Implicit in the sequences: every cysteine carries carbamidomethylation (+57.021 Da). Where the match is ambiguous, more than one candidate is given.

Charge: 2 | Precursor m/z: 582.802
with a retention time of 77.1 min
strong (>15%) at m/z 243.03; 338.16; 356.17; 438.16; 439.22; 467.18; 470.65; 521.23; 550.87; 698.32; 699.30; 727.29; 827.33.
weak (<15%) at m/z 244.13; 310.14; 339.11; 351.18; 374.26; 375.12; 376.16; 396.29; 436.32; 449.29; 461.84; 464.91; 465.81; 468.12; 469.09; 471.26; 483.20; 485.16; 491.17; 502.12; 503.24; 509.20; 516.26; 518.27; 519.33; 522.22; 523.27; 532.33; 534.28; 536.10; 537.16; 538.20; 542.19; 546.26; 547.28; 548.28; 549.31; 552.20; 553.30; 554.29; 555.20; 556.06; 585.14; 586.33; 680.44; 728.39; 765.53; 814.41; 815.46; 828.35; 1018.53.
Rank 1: [Gln->pyro-Glu]-QILELFSGM[Oxidation]K
Estimated confidence: 99%
Calculated monoisotopic mass: 1163.5896 Da
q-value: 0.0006
Neutral mass: 1163.589 Da
Marked peaks: y6 = 698.32, b4 = 467.18, y4 = 438.16, y6 iso1 = 699.30, b6 = 727.29, b3 = 338.16, y7 = 827.33, y8(2+) = 470.65, b4 iso1 = 468.12, y7 iso1 = 828.35, y3 = 351.18, b7 = 814.41, b6 iso1 = 728.39, a3 = 310.14, b9 = 1018.53, b7 iso1 = 815.46, b4-H2O = 449.29, y5 = 585.14

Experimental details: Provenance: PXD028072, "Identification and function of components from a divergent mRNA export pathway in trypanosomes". Species of origin: Trypanosoma cruzi Dm28c. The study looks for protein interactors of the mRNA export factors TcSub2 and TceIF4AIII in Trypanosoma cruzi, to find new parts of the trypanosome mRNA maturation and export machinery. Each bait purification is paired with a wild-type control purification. Recorded for this sample: strain: Dm28c; treatment: pull-down bait TcSub2. Protease: trypsin. Tandem mass spectra were obtained on LTQ Orbitrap XL ETD. Fragment m/z values are accurate only to about 0.5.